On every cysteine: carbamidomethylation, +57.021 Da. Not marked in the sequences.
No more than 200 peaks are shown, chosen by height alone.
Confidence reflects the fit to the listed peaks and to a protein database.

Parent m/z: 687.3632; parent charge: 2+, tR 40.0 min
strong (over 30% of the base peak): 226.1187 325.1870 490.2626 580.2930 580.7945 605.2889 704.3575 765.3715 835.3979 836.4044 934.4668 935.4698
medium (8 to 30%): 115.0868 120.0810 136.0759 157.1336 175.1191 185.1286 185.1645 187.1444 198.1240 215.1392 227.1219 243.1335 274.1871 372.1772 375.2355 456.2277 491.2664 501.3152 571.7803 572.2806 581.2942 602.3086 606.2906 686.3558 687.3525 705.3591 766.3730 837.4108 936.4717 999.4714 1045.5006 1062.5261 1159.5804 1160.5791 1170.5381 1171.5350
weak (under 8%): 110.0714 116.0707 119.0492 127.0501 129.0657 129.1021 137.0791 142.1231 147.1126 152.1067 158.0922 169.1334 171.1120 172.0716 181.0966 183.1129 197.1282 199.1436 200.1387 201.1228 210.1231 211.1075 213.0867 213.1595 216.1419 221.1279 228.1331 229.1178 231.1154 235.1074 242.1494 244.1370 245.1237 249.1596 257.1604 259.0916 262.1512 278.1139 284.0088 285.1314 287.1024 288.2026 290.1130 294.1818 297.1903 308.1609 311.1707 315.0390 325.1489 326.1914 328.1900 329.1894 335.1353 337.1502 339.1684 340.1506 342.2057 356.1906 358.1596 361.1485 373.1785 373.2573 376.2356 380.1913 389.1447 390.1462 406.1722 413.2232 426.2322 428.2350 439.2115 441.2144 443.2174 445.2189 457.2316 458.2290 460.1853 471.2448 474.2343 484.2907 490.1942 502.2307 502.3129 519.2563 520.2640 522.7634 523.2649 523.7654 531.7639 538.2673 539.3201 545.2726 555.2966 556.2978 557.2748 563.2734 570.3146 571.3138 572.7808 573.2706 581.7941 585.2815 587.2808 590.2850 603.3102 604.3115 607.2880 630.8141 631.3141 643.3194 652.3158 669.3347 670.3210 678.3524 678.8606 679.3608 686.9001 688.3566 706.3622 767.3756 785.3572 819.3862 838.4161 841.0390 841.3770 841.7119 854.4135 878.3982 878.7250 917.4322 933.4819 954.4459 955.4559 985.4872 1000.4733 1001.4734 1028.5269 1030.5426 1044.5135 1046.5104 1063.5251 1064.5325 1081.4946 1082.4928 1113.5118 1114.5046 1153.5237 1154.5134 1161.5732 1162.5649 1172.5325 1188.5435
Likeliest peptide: LTPQVMVN(+0.98)DLSR, probability 0.99
PTMs: deamidation on N8
Monoisotopic mass: 1372.7021 Da
Bond coverage: 11 of 11
Protein: Fanconi anemia group M protein (FANCM, Q8IYD8)
Residues: 189-200
Taxon: Homo sapiens
Observed mass: 1372.712 Da
Assigned peaks: [(158.0922, "y1-NH3"), (175.1191, "y1"), (183.1129, "int LS-H2O"), (187.1444, "a2"), (197.1282, "b2-H2O"), (198.1240, "int PQ-CO"), (200.1387, "int QV-CO"), (201.1228, "int LS"), (215.1392, "b2"), (216.1419, "b2 M+1"), (226.1187, "int PQ"), (227.1219, "int PQ M+1"), (228.1331, "int QV"), (229.1178, "int DL"), (231.1154, "int VM"), (245.1237, "y2-NH3"), (262.1512, "y2"), (294.1818, "b3-H2O"), (325.1870, "int PQV"), (326.1914, "int PQV M+1"), (375.2355, "y3"), (376.2356, "y3 M+1"), (426.2322, "int TPQV"), (443.2174, "int VN(+0.98)DL"), (456.2277, "int PQVM"), (457.2316, "int PQVM M+1"), (490.2626, "y4"), (491.2664, "y4 M+1"), (522.7634, "y9-H2O^2"), (523.2649, "y9-H2O^2 M+1"), (523.7654, "y9-H2O^2 M+2"), (531.7639, "y9^2"), (539.3201, "b5"), (555.2966, "int PQVMV"), (556.2978, "int PQVMV M+1"), (571.7803, "y10-NH3^2"), (572.2806, "y10-NH3^2 M+1"), (572.7808, "y10-NH3^2 M+2"), (580.2930, "y10^2"), (580.7945, "y10^2 M+1"), (581.2942, "y10^2 M+2"), (581.7941, "y10^2 M+3"), (587.2808, "y5-H2O"), (605.2889, "y5"), (606.2906, "y5 M+1"), (630.8141, "y11^2"), (631.3141, "y11^2 M+1"), (670.3210, "int PQVMVN(+0.98)"), (678.3524, "precursor-H2O^2"), (704.3575, "y6"), (705.3591, "y6 M+1"), (706.3622, "y6 M+2"), (835.3979, "y7"), (836.4044, "y7 M+1"), (837.4108, "y7 M+2"), (838.4161, "y7 M+3"), (917.4322, "y8-NH3"), (934.4668, "y8"), (935.4698, "y8 M+1"), (936.4717, "y8 M+2"), (1044.5135, "y9-H2O"), (1045.5006, "y9-NH3"), (1046.5104, "y9-NH3 M+1"), (1062.5261, "y9"), (1063.5251, "y9 M+1"), (1064.5325, "y9 M+2"), (1159.5804, "y10"), (1160.5791, "y10 M+1"), (1161.5732, "y10 M+2")]

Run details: The sample is from Homo sapiens. Ion dissociation was performed by HCD.